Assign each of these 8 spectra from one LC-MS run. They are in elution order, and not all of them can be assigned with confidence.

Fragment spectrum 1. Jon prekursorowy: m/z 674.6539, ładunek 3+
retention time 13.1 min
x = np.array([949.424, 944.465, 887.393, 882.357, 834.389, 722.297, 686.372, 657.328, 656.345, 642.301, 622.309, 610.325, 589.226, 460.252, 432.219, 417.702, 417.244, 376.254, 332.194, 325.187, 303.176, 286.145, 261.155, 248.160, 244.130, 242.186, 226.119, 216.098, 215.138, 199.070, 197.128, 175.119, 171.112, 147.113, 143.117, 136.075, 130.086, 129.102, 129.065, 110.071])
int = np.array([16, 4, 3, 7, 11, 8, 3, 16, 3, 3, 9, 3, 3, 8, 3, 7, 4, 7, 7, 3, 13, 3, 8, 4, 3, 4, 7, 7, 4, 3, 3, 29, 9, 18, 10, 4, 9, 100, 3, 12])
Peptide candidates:
1) LKESLDSGNQN(deam)GGNDDKTK with an M+1 precursor	0.90
Modified residues: deamidation on N11 | Formula: C80H133N25O36 | Calculated monoisotopic mass: 2019.9345 Da | Organism: Homo sapiens
Peak identities:
129.102 → y1-H2O
147.113 → y1
949.424 → y9
834.389 → y8
130.086 → y1-NH3
417.702 → y8^2+
376.254 → y3
242.186 → b2
248.160 → y2
944.465 → b9
642.301 → b13-H2O^2+
686.372 → b6
887.393 → b17^2+

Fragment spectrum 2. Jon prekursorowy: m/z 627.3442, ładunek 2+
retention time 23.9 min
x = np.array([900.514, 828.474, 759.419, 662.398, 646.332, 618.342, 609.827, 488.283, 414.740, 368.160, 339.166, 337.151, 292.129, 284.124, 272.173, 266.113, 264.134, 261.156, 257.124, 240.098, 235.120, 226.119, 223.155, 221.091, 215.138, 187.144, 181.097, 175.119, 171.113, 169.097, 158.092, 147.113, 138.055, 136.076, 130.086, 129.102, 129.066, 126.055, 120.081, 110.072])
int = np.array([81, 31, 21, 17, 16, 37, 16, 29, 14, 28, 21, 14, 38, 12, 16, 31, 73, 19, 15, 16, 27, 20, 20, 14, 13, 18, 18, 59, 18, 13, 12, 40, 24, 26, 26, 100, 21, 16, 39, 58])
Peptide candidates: unknown

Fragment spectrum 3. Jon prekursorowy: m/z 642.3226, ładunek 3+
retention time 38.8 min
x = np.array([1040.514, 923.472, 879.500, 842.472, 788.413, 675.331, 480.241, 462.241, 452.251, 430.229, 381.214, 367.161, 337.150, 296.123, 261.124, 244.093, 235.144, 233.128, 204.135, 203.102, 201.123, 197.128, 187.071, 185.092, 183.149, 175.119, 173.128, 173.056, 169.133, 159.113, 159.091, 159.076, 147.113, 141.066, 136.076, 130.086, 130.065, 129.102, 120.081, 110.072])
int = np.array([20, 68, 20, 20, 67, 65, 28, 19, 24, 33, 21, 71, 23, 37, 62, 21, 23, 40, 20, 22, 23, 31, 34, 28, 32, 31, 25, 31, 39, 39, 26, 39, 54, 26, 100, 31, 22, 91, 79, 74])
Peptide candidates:
1) GETTTEAVDAATAEK(cam)VFK	0.15
2) GETTTEAVDAATAE(cam)KVFK	0.10
3) (cam)-GETTTEAVDAATAEKVFK	0.10
4) something else	0.65
The site of the modification is ambiguous.
Peak identities (best match):
129.102 → y1-H2O
120.081 → imm. F
147.113 → y1
159.076 → a2
187.071 → b2
130.086 → y1-NH3
197.128 → y3^2+
381.214 → y6-NH3^2+
879.500 → y7

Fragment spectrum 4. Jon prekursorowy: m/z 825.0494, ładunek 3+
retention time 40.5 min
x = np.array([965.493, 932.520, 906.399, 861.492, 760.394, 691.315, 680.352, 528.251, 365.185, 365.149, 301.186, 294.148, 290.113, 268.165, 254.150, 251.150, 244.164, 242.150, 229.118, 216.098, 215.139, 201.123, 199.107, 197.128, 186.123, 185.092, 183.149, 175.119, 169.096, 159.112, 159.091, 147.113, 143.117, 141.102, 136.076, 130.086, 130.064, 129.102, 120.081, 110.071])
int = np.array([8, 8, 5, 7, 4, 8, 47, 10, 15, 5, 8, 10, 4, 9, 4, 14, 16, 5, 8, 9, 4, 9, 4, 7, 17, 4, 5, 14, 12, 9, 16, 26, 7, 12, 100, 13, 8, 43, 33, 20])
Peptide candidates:
1) GSYGVVK(cam)LAYNENDNTYYAM(ox)K	0.25
2) (cam)-GSYGVVKLAYNENDNTYYAM(ox)K	0.05
3) something else	0.70
The site of the modification is ambiguous.
Peak identities (best match):
136.076 → imm. Y
129.102 → y1-H2O
147.113 → y1
365.185 → y3
130.086 → y1-NH3
528.251 → y4
294.148 → y2
691.315 → y5
932.520 → b9
301.186 → y3-CH4SO
861.492 → b8
365.149 → b4
906.399 → y7
290.113 → b3-H2O

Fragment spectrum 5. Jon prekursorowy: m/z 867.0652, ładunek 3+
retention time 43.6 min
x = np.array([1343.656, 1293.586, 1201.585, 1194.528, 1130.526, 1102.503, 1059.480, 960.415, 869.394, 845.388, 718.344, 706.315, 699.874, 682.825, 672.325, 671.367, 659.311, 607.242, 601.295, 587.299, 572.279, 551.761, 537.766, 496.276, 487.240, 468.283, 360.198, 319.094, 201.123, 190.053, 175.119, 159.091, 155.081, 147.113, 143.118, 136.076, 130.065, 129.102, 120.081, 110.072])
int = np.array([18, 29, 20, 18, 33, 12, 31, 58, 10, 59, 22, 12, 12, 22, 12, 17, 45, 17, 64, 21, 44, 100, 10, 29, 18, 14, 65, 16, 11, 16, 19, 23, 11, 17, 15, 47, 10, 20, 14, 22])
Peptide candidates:
1) (cam)-LAMDLPGHADEVYAVDWSPDGQR	0.35
2) something else	0.65
Peak identities:
360.198 → y3
601.295 → b5
845.388 → y7
960.415 → y8
136.076 → imm. Y
659.311 → y6
572.279 → y5
1130.526 → y10
1059.480 → y9
1293.586 → y11
159.091 → imm. W
110.072 → imm. H
175.119 → y1
607.242 → int. PGHADE
143.118 → a1
155.081 → int. PG

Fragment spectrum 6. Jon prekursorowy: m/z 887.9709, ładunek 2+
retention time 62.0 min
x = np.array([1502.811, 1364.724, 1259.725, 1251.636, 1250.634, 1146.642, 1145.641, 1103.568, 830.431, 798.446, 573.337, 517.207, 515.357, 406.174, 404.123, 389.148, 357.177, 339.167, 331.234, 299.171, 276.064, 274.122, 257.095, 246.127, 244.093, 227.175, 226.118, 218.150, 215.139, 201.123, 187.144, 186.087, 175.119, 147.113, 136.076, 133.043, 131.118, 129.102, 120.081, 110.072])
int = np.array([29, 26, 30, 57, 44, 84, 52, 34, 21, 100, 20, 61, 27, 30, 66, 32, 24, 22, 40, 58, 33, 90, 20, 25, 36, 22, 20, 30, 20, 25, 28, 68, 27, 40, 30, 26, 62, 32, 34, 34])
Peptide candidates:
1) GQLLIFGATN(deam)WDLIGR	0.50
2) something else	0.50
Peak identities:
186.087 → b2
299.171 → b3
120.081 → imm. F
175.119 → y1
573.337 → y5

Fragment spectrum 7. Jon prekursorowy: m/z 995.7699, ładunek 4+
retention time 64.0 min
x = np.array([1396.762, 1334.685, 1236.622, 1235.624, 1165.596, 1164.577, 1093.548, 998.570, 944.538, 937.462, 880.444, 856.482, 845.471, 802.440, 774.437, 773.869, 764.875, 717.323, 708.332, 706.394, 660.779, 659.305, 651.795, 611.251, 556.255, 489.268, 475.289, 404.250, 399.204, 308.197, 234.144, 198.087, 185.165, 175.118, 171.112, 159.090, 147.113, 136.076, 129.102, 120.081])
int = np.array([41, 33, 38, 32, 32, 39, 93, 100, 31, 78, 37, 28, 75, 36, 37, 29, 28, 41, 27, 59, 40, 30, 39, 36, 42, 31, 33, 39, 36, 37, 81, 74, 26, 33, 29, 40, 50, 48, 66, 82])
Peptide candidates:
1) KVNFAELPVPPGFPPIPGLESTM(ox)GVEEDAVAATLAAAEK with an M+1 precursor	0.55
2) something else	0.45
Peak identities:
998.570 → b9
120.081 → imm. F
845.471 → y9
129.102 → y1-H2O
147.113 → y1
1396.762 → b13
774.437 → y8
308.197 → int. PPI
399.204 → int. PPGF
802.440 → b7
489.268 → y5
944.538 → y10

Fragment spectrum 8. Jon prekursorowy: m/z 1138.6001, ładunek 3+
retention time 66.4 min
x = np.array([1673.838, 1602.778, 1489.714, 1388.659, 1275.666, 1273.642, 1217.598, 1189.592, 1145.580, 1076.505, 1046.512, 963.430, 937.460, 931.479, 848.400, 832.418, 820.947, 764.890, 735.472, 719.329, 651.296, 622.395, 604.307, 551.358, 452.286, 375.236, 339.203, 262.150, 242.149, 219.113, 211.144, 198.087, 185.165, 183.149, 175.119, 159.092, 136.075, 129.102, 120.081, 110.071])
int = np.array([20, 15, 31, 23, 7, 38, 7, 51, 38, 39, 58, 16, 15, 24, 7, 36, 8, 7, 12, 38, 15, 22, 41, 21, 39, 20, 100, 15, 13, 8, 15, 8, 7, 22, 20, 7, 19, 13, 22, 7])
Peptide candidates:
1) AFLC(cam)EVQDIIPIQLVALTDGAVDVLDNDLSR with an M+1 precursor	0.98
Modified residues: carbamidomethylation on C4 | Formula: C150H246N38O50S | Calculated monoisotopic mass: 3411.7596 Da | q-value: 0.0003 | Organism: Homo sapiens
Peak identities:
339.203 → int. PIQ
1046.512 → y9
1189.592 → b10
604.307 → y5
452.286 → int. IPIQ
1076.505 → b9
1273.642 → y12
719.329 → y6
1145.580 → y10
832.418 → y7
1489.714 → y14
931.479 → y8
1388.659 → y13
622.395 → int. PIQLVA
183.149 → int. IP-CO
120.081 → imm. F
551.358 → int. PIQLV
375.236 → y3
1673.838 → y16
175.119 → y1
963.430 → b8
211.144 → int. IP
262.150 → y2
1602.778 → y15
242.149 → int. IQ
219.113 → b2
848.400 → b7

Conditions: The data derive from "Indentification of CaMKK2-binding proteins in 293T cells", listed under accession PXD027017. Taxonomy: Homo sapiens. Experimental condition: strain: HEK293T; material: cells; genotype: overexpression of Flag-CaMKK2; treatment: pull-down with bait Flag-CaMKK2; extract: anti-Flag immunoprecipitate. Digestion protease: trypsin. Acquisition details: instrument Q Exactive, fragmentation HCD.